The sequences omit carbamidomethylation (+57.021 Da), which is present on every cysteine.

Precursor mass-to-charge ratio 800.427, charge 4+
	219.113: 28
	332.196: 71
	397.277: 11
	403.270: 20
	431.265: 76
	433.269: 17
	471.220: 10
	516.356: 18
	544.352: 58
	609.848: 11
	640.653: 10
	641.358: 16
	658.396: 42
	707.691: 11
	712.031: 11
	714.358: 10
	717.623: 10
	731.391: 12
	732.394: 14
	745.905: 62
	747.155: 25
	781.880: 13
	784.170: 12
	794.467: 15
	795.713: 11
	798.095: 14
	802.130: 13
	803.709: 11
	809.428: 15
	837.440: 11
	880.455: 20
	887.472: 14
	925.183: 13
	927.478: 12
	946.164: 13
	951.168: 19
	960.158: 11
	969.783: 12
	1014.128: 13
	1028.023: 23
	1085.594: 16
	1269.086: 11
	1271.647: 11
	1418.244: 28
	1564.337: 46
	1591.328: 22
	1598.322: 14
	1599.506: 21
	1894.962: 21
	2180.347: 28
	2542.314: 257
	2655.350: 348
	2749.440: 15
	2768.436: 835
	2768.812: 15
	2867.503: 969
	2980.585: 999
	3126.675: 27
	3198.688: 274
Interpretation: AFIVLNPEFLSHDQEQLIK[hydroxyisobutyryl]ELQHHVK (0.25); else AFIVLNPEFLSHDQEQLIKELQHHVK[hydroxyisobutyryl] (0.05)
Identified fragments (first sequence):
m/z 2655.350: y21
m/z 2768.436: y22 +L
m/z 2867.503: y23 +V
m/z 2980.585: y24 +I
m/z 745.905: y24++++
m/z 1564.337: y25++ +F
m/z 219.113: b2 +AF
m/z 332.196: b3 +I
m/z 431.265: b4 +V
m/z 544.352: b5 +L
m/z 658.396: b6 +N
m/z 403.270: a4
m/z 516.356: a5
m/z 3198.688: parent

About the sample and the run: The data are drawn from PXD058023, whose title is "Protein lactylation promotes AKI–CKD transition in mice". The sample was obtained from Mus musculus. Conditions of this sample: material: kidney. Proteins were cut into peptides with trypsin. The experiment used timsTOF Pro as its mass spectrometer. Note that fragments of known charge are reported as if singly charged.